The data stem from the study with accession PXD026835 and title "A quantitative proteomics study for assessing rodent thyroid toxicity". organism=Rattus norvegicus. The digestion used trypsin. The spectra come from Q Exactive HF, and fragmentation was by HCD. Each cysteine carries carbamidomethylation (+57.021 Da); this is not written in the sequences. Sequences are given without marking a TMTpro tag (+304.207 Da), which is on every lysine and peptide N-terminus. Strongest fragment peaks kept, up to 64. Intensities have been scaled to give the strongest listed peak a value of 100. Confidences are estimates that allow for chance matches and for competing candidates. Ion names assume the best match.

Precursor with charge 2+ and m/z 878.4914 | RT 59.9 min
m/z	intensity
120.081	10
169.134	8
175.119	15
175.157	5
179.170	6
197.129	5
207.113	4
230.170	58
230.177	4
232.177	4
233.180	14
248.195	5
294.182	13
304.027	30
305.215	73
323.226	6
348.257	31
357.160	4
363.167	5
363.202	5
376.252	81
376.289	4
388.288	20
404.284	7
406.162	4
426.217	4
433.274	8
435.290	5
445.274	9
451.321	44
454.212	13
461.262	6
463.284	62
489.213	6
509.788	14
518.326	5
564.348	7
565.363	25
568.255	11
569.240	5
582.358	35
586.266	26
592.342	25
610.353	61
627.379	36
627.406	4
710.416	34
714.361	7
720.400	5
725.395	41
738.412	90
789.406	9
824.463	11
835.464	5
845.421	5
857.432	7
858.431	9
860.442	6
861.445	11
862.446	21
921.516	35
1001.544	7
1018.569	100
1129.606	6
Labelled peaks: y1 +K 451.321; y2 +N 565.363; y3 +C 725.395; y4 +V 824.463; y5 +P 921.516; y5²⁺ 461.262; y6 +P 1018.569; y6²⁺ 509.788; b1 +A 376.252; b2 +S 463.284; b3 +F 610.353; b4 +Q 738.412; b5 +P 835.464; y6-NH3 1001.544; y7-NH3 1129.606; b2-H2O 445.274; b3-H2O 592.342; b4-H2O 720.400; a1 348.257; a2 435.290; a3 582.358; a4 710.416; int(PV-CO) 169.134; int(PV) 197.129; int(PPV) 294.182; int(PVC) 357.160; int(SFQ) 363.167; int(PPVC) 454.212; int(PPVCN) 568.255; immonium F 120.081; intact tag 305.215
Best match: ASFQPPVCNK
Certainty: 99%
Other possibilities: -
Chemical formula: C66[13C]14H128N16[15N]4O21S
Precursor mass error: +2.7 ppm
Matched intensity: 70%
Source protein: 3-hydroxyanthranilate 3,4-dioxygenase (Haao, P46953)
Neutral mass: 1754.968 Da
Residues whose order the peaks leave open: none